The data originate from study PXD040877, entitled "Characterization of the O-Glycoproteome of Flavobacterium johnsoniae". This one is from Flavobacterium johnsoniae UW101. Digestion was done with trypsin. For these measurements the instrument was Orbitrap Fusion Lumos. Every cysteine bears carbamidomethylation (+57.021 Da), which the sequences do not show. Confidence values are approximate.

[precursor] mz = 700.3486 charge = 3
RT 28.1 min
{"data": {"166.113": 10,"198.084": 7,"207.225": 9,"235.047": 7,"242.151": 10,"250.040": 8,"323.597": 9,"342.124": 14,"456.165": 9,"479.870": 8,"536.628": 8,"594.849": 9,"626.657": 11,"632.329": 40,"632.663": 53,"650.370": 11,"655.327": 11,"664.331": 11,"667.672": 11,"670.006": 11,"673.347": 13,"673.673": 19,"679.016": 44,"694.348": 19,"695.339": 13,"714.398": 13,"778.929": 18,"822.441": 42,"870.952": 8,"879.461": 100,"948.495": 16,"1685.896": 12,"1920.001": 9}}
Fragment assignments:
  166.11 y2++
  650.37 y11++
  714.40 y12++
  778.93 y13++
  822.44 y14++
  879.46 y15++
  632.33 y16+++
  342.12 b3
  456.17 b4
  870.95 y15-NH3++
  679.02 precursor-CH4SO+++
  694.35 precursor-H2O+++
  242.15 int. IQ
  632.66 y16+++ M+1
First choice: M[+15.9949]GHNSEQSIQVIVEAERR [strong]
Mods: oxidation on M1
Elemental formula: C85H143N29O31S
Monoisotopic mass: 2098.0226 Da
Error: +0.7 ppm
Backbone bonds with an ion: 7 of 17
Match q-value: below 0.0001
From protein: Glutathione hydrolase proenzyme (Fjoh_4506, A5FBB1)
Protein positions: 293-310
Species: Flavobacterium johnsoniae
Neutral mass: 2098.024 Da
Order not shown by the fragments: M1-G2, S8-E16